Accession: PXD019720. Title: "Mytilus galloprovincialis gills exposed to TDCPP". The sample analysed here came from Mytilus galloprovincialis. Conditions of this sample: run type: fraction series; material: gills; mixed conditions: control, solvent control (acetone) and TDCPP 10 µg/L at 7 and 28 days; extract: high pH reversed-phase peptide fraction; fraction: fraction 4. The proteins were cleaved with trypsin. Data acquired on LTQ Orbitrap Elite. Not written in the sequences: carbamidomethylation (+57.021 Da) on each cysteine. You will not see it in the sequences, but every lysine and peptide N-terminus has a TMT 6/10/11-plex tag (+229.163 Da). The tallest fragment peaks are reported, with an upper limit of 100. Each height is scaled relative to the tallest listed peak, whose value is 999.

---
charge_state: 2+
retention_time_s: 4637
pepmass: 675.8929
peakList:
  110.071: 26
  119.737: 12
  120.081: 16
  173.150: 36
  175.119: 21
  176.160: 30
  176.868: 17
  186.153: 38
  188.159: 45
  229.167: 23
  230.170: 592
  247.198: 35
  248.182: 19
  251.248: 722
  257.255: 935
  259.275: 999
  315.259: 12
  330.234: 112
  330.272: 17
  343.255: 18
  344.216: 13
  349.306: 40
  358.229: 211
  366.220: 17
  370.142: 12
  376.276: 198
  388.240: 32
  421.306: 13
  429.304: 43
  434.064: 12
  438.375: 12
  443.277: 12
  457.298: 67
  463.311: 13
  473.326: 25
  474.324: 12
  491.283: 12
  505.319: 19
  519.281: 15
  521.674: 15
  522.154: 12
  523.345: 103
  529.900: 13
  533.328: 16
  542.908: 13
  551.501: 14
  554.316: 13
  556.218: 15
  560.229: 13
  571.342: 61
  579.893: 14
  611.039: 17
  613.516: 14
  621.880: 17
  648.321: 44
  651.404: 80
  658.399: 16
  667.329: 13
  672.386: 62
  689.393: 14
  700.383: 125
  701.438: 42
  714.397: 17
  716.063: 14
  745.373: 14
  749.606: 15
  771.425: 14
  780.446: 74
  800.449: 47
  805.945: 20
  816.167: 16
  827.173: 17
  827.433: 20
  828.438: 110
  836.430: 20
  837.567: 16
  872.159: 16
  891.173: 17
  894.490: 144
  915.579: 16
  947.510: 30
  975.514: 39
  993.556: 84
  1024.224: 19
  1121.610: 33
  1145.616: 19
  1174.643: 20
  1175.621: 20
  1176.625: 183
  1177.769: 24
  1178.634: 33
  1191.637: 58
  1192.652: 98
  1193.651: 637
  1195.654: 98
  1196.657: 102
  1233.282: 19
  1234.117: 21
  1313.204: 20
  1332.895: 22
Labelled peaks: imm F = 120.08 | whole tag = 230.17 | a1+ = 330.23 | b1+ = 358.23 | y1+ = 376.28 | a2+ = 429.30 | b2+ = 457.30 | y2+ = 523.35 | b3-NH3+ = 554.32 | b3+ = 571.34 | y3+ = 651.40 | a4+ = 672.39 | b4+ = 700.38 | y4+ = 780.45 | a5+ = 800.45 | b5+ = 828.44 | y5+ = 894.49 | a6+ = 947.51 | b6+ = 975.51 | y6+ = 993.56
First choice: QVNEQFK
Certainty: secure, 99%
Formula: C55[13C]8H101N13[15N]2O17
Theoretical neutral mass: 1349.7709 Da
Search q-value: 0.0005
Protein's organism: Mytilus galloprovincialis
Stretches of unproven order: none